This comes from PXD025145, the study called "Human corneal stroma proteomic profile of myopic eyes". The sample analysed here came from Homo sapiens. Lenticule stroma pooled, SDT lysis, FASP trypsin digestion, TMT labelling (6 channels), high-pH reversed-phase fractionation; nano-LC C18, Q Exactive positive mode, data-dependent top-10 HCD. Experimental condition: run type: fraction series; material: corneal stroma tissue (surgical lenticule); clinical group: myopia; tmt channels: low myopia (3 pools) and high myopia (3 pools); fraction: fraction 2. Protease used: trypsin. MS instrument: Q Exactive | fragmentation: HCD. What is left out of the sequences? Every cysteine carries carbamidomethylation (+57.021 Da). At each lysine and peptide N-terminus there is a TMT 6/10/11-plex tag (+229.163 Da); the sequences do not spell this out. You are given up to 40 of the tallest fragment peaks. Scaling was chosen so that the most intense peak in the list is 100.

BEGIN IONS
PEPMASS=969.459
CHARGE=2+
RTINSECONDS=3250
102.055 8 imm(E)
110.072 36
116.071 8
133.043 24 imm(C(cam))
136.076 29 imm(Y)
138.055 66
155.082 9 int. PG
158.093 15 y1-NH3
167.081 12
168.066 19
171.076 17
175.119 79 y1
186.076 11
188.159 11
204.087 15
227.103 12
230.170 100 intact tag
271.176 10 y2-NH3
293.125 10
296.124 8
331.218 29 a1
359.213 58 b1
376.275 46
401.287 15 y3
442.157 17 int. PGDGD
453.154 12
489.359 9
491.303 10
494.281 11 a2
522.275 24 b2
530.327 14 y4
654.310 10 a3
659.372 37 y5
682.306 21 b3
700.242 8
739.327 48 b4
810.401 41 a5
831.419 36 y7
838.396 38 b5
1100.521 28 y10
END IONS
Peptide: EYCGVPGDGDEELLR (very strong, 99%)
Modifications: only the fixed ones | Explained intensity: 69% | Cleavages seen: 10 of 14 | Protein: Protein AMBP (AMBP, P02760) | Location: 335-349 | Protein's organism: Homo sapiens | Precursor neutral mass: 1936.903 Da | Order not fixed by the main ion series: P6-D8, G9-D10